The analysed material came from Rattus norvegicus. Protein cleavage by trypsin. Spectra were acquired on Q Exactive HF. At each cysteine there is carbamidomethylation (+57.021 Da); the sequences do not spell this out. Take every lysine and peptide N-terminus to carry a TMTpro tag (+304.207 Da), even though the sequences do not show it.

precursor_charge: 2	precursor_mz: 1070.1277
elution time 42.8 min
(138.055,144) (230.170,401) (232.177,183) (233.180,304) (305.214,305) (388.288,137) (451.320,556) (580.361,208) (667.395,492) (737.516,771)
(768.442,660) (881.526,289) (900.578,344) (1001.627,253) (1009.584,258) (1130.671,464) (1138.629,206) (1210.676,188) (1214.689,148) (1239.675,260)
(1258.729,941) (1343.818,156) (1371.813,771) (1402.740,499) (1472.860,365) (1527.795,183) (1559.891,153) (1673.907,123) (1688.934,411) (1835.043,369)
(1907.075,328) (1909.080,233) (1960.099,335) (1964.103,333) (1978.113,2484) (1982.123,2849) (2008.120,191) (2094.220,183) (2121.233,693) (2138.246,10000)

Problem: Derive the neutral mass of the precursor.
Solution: Neutral mass = 2 × (m/z − 1.00728) = 2138.241 Da.

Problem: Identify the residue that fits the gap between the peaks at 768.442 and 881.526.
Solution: Delta = 113.084; match: leucine or isoleucine (L/I) (residue mass 113.084).

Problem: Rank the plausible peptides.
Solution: KYTEQITSEK (confidence 99%)

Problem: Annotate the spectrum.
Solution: 305.214 -> intact tag | 451.320 -> y1 | 580.361 -> y2 | 667.395 -> y3 | 737.516 -> b1 | 768.442 -> y4 | 881.526 -> y5 | 900.578 -> b2 | 1001.627 -> b3 | 1009.584 -> y6 | 1130.671 -> b4 | 1138.629 -> y7 | 1239.675 -> y8 | 1258.729 -> b5 | 1343.818 -> a6 | 1371.813 -> b6 | 1402.740 -> y9 | 1472.860 -> b7 | 1559.891 -> b8 | 1688.934 -> b9

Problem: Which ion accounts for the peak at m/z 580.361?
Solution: What appears at m/z 580.361 is y2, namely the last 2 residues (EK), charge 1+.